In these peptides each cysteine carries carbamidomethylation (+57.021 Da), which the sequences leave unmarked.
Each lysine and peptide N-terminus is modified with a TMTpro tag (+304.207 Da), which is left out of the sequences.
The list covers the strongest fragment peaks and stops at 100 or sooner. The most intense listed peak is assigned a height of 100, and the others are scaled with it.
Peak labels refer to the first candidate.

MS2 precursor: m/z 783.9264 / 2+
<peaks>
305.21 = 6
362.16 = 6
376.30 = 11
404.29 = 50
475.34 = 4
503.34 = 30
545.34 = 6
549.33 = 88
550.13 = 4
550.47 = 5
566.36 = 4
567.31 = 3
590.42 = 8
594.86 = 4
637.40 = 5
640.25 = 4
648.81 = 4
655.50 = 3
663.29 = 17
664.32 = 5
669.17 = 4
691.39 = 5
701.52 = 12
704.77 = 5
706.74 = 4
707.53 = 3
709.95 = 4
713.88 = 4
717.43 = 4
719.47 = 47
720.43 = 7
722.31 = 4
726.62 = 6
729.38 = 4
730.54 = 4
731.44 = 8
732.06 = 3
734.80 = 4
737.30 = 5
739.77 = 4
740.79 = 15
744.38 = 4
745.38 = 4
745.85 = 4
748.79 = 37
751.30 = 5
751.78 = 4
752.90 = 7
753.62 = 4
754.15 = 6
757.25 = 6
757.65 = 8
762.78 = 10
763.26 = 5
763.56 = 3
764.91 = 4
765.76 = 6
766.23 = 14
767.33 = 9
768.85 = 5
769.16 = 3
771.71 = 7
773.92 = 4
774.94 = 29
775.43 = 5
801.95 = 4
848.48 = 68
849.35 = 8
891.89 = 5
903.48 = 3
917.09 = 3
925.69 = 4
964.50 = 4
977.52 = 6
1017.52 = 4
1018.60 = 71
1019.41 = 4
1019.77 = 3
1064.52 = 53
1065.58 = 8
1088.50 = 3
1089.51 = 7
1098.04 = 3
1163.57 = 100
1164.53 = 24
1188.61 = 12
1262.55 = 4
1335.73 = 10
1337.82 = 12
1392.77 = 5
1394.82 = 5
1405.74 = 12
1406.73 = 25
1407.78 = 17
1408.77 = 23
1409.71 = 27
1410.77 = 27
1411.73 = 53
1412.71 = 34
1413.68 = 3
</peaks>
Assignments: 549.33 -> y5 | 751.30 -> y7 +SD | 848.48 -> y8 +P | 977.52 -> y9 +E | 1064.52 -> y10 +S | 1163.57 -> y11 +V | 404.29 -> b1 +V | 503.34 -> b2 +V | 590.42 -> b3 +S | 719.47 -> b4 +E | 903.48 -> b6 +PS | 1018.60 -> b7 +D | 1089.51 -> b8 +A | 1188.61 -> b9 +V | 1335.73 -> b10 +F | 1392.77 -> b11 +G | 362.16 -> y3-NH3 | 701.52 -> b4-H2O | 376.30 -> a1 | 475.34 -> a2 | 691.39 -> a4 | 774.94 -> parent-H2O^2 | 550.13 -> y5+i | 720.43 -> b4+i | 849.35 -> y8+i | 1019.41 -> b7+i | 1065.58 -> y10+i | 1164.53 -> y11+i
Best hit: VVSEPSDAVFGR
ID confidence: 0.99
PTMs: only the fixed ones | Formula: C63[13C]7H112N16[15N]2O22 | Intensity explained: 54% | From protein: EhpR (KY5_7506c, A0A291QM15) | Location: 93-104 | Organism: Streptomyces formicae | Observed mass: 1565.838 Da | Stretches of unproven order: none

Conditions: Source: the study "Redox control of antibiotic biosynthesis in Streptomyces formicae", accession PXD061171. Source organism: Streptomyces formicae. Sample conditions: material: whole-cell biomass; medium: SFM agar; time: 5 days growth. The digest was prepared with trypsin. Peptides were fragmented with CID and the spectra were recorded on Orbitrap Eclipse. Fragment masses are of low resolution, good to about 0.5 m/z.